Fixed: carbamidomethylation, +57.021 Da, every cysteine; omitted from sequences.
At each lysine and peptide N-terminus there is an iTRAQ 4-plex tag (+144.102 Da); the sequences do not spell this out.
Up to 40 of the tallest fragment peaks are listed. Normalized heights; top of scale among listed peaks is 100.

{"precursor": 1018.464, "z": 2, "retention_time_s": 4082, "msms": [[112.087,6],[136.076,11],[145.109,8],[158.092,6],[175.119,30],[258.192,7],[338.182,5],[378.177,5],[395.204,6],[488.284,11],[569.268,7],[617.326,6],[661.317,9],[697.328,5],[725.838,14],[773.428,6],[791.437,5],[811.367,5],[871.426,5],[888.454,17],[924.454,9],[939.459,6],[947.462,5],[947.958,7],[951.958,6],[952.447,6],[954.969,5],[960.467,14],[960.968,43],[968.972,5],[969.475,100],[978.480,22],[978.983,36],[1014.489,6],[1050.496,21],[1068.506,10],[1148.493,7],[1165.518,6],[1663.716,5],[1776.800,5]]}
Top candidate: LTEERDGS[Phospho]LNQSSGYR (99%)
Mods: phosphorylation on S8; Monoisotopic mass: 2034.9130 Da; Intensity explained: 63%; Protein: Tyrosine-protein kinase Fyn (Fyn, P39688); Residues: 14-29; Protein's organism: Mus musculus; Observed mass: 2034.913 Da
Matched peaks:
immonium R-NH3	112.087
immonium Y	136.076
cleaved tag	145.109
y1-NH3	158.092
y1	175.119
b1	258.192
y2	338.182
y3-NH3	378.177
y3	395.204
b3	488.284
y5	569.268
b4	617.326
y12-H3PO4++	661.317
y6	697.328
y13-H3PO4++	725.838
b5	773.428
y7	811.367
b6-NH3	871.426
b6	888.454
y8	924.454
parent-H3PO4++	969.475
b8-H3PO4	1014.489
y10-H3PO4	1050.496
y11-H3PO4	1165.518

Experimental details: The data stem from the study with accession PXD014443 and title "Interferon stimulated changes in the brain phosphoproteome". Organism: Mus musculus. Experimental condition: material: primary astrocytes; extract: singly phosphorylated peptides; fraction: 2. Digested with trypsin. For these measurements the instrument was Q Exactive.